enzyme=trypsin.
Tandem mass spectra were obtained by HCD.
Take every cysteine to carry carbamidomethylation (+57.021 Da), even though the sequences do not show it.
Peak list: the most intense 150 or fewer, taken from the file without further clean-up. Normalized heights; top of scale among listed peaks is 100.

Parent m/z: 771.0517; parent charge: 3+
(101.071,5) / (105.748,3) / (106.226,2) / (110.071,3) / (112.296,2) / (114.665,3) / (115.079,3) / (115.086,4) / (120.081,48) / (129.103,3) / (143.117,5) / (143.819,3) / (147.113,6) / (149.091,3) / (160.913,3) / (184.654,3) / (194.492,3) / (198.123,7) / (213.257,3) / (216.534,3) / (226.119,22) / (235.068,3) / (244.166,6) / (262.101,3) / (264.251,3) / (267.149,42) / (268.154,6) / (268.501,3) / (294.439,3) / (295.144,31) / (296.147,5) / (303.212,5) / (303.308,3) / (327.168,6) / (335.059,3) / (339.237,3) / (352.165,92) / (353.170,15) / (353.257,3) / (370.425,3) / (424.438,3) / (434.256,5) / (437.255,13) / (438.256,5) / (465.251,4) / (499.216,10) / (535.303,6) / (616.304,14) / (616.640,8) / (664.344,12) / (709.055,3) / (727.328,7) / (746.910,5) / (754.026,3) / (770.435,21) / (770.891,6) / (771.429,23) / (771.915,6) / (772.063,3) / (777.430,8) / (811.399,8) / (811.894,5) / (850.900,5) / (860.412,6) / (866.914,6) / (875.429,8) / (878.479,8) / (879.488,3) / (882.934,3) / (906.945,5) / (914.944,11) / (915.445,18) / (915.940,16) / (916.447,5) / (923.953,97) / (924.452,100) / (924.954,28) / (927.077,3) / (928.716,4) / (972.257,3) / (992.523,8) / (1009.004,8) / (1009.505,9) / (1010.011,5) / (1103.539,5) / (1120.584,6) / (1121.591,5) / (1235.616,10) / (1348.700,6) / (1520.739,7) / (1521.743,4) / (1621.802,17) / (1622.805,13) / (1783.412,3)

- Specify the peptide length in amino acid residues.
  20 residues long.

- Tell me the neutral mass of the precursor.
  2310.133 Da, found by subtracting 1.00728 from the m/z and multiplying the difference by 3.

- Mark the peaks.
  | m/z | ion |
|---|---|
| 101.07 | immonium Q |
| 120.08 | immonium F |
| 129.10 | y1-H2O |
| 147.11 | y1 |
| 198.12 | internal PQ-CO |
| 226.12 | internal PQ |
| 267.15 | a2 |
| 268.15 | a2 isotope |
| 295.14 | b2 |
| 296.15 | b2 isotope |
| 303.21 | y2 |
| 327.17 | internal PQT |
| 352.17 | b3 |
| 353.17 | b3 isotope |
| 434.26 | y3 |
| 437.26 | a4 |
| 438.26 | a4 isotope |
| 465.25 | b4 |
| 499.22 | internal PQTGD |
| 535.30 | y4 |
| 664.34 | y5 |
| 777.43 | y6 |
| 811.40 | y14++ |
| 811.89 | y14++ isotope |
| 866.91 | y15-NH3++ |
| 875.43 | y15++ |
| 878.48 | y7 |
| 879.49 | y7 isotope |
| 914.94 | y16-H2O++ |
| 915.45 | y16-NH3++ |
| 915.94 | y16-NH3++ isotope |
| 916.45 | y16-NH3++ 2nd isotope |
| 923.95 | y16++ |
| 924.45 | y16++ isotope |
| 924.95 | y16++ 2nd isotope |
| 992.52 | y8 |
| 1009.00 | y18++ |
| 1009.51 | y18++ isotope |
| 1010.01 | y18++ 2nd isotope |
| 1103.54 | y9-NH3 |
| 1120.58 | y9 |
| 1121.59 | y9 isotope |
| 1235.62 | y10 |
| 1348.70 | y11 |
| 1520.74 | y13 |
| 1521.74 | y13 isotope |
| 1621.80 | y14 |
| 1622.81 | y14 isotope |

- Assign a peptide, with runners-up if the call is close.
  FFGLPQTGDLDQNTIETMRK
Posterior probability: 99%

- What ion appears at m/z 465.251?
  The signal at m/z 465.251 is annotated b4: the first 4 residues (FFGL), charge 1+.